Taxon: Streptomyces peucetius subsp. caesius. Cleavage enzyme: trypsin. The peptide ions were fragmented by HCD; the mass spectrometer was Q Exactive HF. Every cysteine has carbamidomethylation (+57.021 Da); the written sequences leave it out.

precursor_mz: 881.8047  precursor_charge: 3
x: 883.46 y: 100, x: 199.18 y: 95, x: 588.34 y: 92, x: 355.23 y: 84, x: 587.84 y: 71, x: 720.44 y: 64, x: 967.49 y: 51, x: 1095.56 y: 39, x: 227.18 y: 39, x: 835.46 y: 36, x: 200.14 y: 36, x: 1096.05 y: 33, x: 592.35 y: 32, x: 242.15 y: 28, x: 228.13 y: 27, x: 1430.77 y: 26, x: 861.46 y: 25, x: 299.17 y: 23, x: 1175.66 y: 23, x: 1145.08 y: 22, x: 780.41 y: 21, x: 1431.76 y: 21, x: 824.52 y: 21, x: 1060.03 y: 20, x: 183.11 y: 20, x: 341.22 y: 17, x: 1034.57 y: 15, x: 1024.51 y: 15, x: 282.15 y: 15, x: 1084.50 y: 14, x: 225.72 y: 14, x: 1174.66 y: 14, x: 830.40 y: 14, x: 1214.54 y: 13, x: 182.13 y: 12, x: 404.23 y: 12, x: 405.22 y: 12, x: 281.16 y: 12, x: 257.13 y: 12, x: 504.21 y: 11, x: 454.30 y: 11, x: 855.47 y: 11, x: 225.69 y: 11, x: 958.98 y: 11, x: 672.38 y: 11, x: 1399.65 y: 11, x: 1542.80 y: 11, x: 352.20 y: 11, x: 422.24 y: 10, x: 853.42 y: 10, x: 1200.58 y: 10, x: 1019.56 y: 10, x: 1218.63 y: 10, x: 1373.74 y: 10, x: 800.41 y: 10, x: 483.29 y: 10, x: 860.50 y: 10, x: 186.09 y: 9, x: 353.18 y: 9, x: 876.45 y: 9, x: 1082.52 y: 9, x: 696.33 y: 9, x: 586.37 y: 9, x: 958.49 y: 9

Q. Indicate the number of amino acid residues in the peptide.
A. 24 amino acid residues.

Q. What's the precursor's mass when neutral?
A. 2642.392 Da, which is the difference m/z − 1.00728 multiplied by 3.

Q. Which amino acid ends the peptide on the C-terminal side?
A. That is lysine (K).

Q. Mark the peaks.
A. y3 +QFK at 422.24; y5 +GI at 592.35; y6 +K at 720.44; y7 +N[+0.9840] at 835.46; y9 +AQ at 1034.57; y12 +PNK at 1373.74; y13 +G at 1430.77; y15^2 +YQ at 861.46; y17^2 +PD at 967.49; y18^2 +N at 1024.51; y19^2 +A at 1060.03; y20^2 +A at 1095.56; y21^2 +V at 1145.08; b2 +LI at 227.18; b3 +Q at 355.23; b4 +V at 454.30; y3-H2O at 404.23; y3-NH3 at 405.22; y17-H2O^2 at 958.49; y17-NH3^2 at 958.98; y22-NH3^2 at 1200.58; a2 at 199.18; int(AN) at 186.09; int(KA) at 200.14; int(QV) at 228.13; int(IQ) at 242.15; int(AAN) at 257.13; int(QVA) at 299.17; int(IQV) at 341.22; int(PDYQ) at 504.21

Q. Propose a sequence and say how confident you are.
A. LIQVAANPDYQGPNKAQN[+0.9840]KGIQFK (98%)

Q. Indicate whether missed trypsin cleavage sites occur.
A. Missed cleavage count: 2; located after K15 and K19.

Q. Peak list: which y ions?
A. y3, y5, y6, y7, y9, y12, y13, y15, y17, y18, y19, y20 and y21.

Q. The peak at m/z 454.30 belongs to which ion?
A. You are looking at b4 at m/z 454.30, which corresponds to the first 4 residues (LIQV), charge 1+.